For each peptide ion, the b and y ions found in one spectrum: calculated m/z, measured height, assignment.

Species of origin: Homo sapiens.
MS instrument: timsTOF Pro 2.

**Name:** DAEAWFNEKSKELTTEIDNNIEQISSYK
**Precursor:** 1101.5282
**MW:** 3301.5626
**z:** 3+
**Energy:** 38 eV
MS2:
484.24 ... 37% <y4>, 573.23 ... 43% <b5>, 720.30 ... 14% <b6>, 725.38 ... 27% <y6>, 827.40 ... 77% <y14++>,
854.43 ... 32% <y7>, 875.92 ... 72% <b15++>, 940.44 ... 61% <b16++>, 996.98 ... 64% <b17++>, 1063.04 ... 100% <y18++>,
1081.55 ... 37% <y9>, 1106.55 ... 79% <y19++>, 1195.60 ... 48% <y10>, 1310.62 ... 34% <y11>, 1410.17 ... 17% <b24++>,
1423.71 ... 30% <y12>, 1578.74 ... 61% <b27++>
$$$$

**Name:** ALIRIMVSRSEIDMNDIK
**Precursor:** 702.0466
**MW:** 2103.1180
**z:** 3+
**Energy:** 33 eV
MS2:
260.20 ... 57% <y2>, 349.72 ... 5% <b6++>, 454.31 ... 69% <b4>, 620.31 ... 34% <y5>, 685.40 ... 57% <b12++>,
703.85 ... 86% <y12++>, 742.92 ... 93% <b13++>, 808.44 ... 68% <b14++>, 848.42 ... 72% <y7>, 865.46 ... 45% <b15++>,
922.97 ... 100% <b16++>, 979.51 ... 34% <b17++>, 1064.49 ... 60% <y9>
$$$$

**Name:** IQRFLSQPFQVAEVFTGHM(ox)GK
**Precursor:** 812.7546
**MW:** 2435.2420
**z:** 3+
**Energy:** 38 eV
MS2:
242.15 ... 74% <b2>, 351.17 ... 51% <y3>, 437.25 ... 68% <b7++>, 485.78 ... 29% <b8++>, 488.23 ... 4% <y4>,
545.25 ... 29% <y5>, 545.32 ... 61% <b4>, 546.76 ... 46% <y10++>, 559.31 ... 34% <b9++>, 596.29 ... 44% <y11++>,
623.34 ... 100% <b10++>, 646.30 ... 78% <y6>, 658.40 ... 50% <b5>, 660.32 ... 37% <y12++>, 672.87 ... 54% <b11++>,
708.39 ... 43% <b12++>, 745.44 ... 29% <b6>, 772.91 ... 54% <b13++>, 782.38 ... 49% <y14++>, 793.37 ... 52% <y7>,
822.45 ... 38% <b14++>, 873.49 ... 45% <b7>, 892.43 ... 55% <y8>, 1020.01 ... 27% <y18++>, 1021.48 ... 42% <y9>,
1043.55 ... 38% <b18++>, 1092.51 ... 35% <y10>, 1117.62 ... 24% <b9>, 1145.58 ... 24% <b20++>, 1191.58 ... 19% <y11>,
1245.67 ... 19% <b10>, 1319.64 ... 9% <y12>, 1344.74 ... 19% <b11>
$$$$

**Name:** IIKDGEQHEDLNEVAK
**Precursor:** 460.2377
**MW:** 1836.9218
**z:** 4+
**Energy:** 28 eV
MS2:
218.15 ... 59% <y2>, 446.26 ... 67% <y4>, 560.30 ... 38% <y5>, 583.28 ... 69% <b10++>, 673.39 ... 100% <y6>,
742.34 ... 78% <y13++>, 761.36 ... 39% <b13++>, 784.42 ... 43% <b7>, 788.41 ... 43% <y7>, 806.38 ... 65% <y14++>,
921.48 ... 31% <b8>, 1054.52 ... 38% <y9>, 1278.63 ... 42% <b11>
$$$$

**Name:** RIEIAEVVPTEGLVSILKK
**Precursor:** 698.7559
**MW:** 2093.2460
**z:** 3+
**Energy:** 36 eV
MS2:
399.24 ... 43% <b3>, 406.24 ... 35% <b7++>, 455.77 ... 89% <b8++>, 512.32 ... 47% <b4>, 588.41 ... 23% <y5>,
592.87 ... 100% <y11++>, 687.48 ... 20% <y6>, 712.40 ... 65% <b6>, 797.45 ... 34% <b15++>, 811.47 ... 49% <b7>,
857.58 ... 32% <y8>, 910.53 ... 26% <b17++>, 910.54 ... 21% <b8>, 986.62 ... 23% <y9>, 1087.67 ... 21% <y10>,
1184.72 ... 63% <y11>, 1237.68 ... 38% <b11>, 1283.79 ... 26% <y12>
$$$$

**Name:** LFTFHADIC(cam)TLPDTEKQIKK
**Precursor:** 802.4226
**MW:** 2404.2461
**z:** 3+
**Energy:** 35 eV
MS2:
261.16 ... 22% <b2>, 275.21 ... 29% <y2>, 362.21 ... 27% <b3>, 388.29 ... 13% <y3>, 416.70 ... 26% <b7++>,
437.77 ... 30% <y7++>, 509.28 ... 18% <b4>, 516.35 ... 15% <y4>, 543.81 ... 100% <y9++>, 553.26 ... 26% <b9++>,
600.35 ... 33% <y10++>, 603.78 ... 60% <b10++>, 644.45 ... 16% <y5>, 646.33 ... 15% <b5>, 650.88 ... 22% <y11++>,
660.33 ... 25% <b11++>, 717.37 ... 39% <b6>, 730.89 ... 19% <y12++>, 773.49 ... 12% <y6>, 787.43 ... 29% <y13++>,
832.40 ... 14% <b7>, 844.95 ... 13% <y14++>, 874.54 ... 13% <y7>, 880.47 ... 32% <y15++>, 945.46 ... 15% <b16++>,
945.48 ... 18% <b8>, 949.00 ... 15% <y16++>, 989.56 ... 30% <y8>, 1009.49 ... 17% <b17++>, 1022.53 ... 15% <y17++>,
1066.03 ... 21% <b18++>, 1073.05 ... 32% <y18++>, 1086.62 ... 37% <y9>, 1105.51 ... 11% <b9>, 1130.08 ... 18% <b19++>,
1146.59 ... 29% <y19++>, 1199.70 ... 13% <y10>, 1206.56 ... 12% <b10>, 1300.75 ... 18% <y11>, 1319.65 ... 6% <b11>,
1531.72 ... 21% <b13>
$$$$

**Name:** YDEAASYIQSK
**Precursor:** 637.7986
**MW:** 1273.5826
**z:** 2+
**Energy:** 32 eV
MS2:
234.14 ... 19% <y2>, 279.10 ... 25% <b2>, 362.20 ... 11% <y3>, 408.14 ... 28% <b3>, 475.29 ... 10% <y4>,
479.18 ... 23% <b4>, 550.21 ... 13% <b5>, 637.25 ... 24% <b6>, 638.35 ... 32% <y5>, 725.38 ... 34% <y6>,
796.42 ... 100% <y7>, 800.31 ... 12% <b7>, 867.46 ... 27% <y8>, 996.50 ... 17% <y9>, 1111.53 ... 5% <y10>
$$$$